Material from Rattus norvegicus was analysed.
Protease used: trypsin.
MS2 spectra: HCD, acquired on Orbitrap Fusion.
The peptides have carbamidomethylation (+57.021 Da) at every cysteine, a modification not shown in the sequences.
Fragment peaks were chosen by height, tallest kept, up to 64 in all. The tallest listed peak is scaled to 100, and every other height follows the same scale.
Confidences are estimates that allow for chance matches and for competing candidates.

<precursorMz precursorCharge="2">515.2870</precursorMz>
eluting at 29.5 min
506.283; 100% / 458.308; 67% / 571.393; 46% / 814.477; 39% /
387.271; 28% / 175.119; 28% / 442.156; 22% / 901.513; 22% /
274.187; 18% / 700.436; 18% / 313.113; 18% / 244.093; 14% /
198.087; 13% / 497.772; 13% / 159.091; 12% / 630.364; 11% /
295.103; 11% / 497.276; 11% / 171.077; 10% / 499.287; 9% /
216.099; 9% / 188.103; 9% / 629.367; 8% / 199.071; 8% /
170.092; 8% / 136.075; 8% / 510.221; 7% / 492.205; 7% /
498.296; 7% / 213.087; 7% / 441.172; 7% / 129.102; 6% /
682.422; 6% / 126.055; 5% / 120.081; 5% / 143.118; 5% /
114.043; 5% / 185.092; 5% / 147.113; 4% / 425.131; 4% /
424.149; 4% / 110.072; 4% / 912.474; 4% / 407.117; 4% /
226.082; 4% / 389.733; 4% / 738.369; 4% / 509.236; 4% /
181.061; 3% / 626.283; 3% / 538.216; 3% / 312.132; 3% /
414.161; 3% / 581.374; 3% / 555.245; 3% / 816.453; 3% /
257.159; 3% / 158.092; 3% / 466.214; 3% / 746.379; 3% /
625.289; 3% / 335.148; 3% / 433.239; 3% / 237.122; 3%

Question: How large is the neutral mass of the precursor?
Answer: That works out to 1028.559 Da: (m/z − 1.00728) × 2.

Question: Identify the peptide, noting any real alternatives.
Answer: QSNELALVR
Posterior probability: 0.99

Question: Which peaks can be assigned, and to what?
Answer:
  506.28 parent-H2O++
  458.31 y4
  571.39 y5
  814.48 y7
  387.27 y3
  175.12 y1
  442.16 b4-NH3
  901.51 y8
  274.19 y2
  700.44 y6
  313.11 b3-NH3
  244.09 int(NE)
  198.09 b2-H2O
  216.10 b2
  188.10 a2
  199.07 b2-NH3
  441.17 b4-H2O
  682.42 y6-H2O
  226.08 int(NE-H2O)
  626.28 b6-NH3
  312.13 b3-H2O
  555.25 b5-NH3
  257.16 y2-NH3
  158.09 y1-NH3
  625.29 b6-H2O

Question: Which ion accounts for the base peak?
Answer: That peak, m/z 506.283, is parent-H2O++: the whole peptide after loss of water.